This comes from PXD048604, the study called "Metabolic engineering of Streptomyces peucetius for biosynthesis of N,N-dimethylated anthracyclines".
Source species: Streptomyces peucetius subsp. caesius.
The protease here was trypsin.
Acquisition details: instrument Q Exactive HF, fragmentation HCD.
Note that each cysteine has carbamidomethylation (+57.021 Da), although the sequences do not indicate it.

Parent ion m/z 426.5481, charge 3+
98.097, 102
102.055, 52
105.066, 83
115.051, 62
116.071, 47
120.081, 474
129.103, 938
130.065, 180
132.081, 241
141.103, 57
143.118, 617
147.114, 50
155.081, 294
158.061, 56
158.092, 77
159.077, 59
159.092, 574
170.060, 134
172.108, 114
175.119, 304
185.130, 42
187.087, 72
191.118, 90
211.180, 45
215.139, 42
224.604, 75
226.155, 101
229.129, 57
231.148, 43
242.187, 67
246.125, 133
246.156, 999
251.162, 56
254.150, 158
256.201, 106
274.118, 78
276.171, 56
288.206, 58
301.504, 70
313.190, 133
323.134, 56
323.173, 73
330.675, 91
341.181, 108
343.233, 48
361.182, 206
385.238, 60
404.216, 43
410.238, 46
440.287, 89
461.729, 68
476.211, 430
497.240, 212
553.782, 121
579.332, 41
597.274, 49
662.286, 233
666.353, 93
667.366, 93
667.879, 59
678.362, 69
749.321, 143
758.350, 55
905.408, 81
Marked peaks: y1 at 175.119, y2 at 246.156, y3 at 361.182, y4 at 476.211, y5 at 662.286, y6 at 749.321, y8 at 905.408, b2 at 276.171, y1-NH3 at 158.092, y2-NH3 at 229.129, y5-NH3 2+ at 323.134, int PGV at 254.150, int PGVS at 341.181, Imm-F at 120.081, Imm-W at 159.092
Ranked matches:
1) FKPGVSWDDAR [99%]
Mods: none | Molecular formula: C58H84N16O17 | Calculated monoisotopic mass: 1276.6200 Da | Share of listed intensity explained: 41% | Measured neutral mass: 1276.622 Da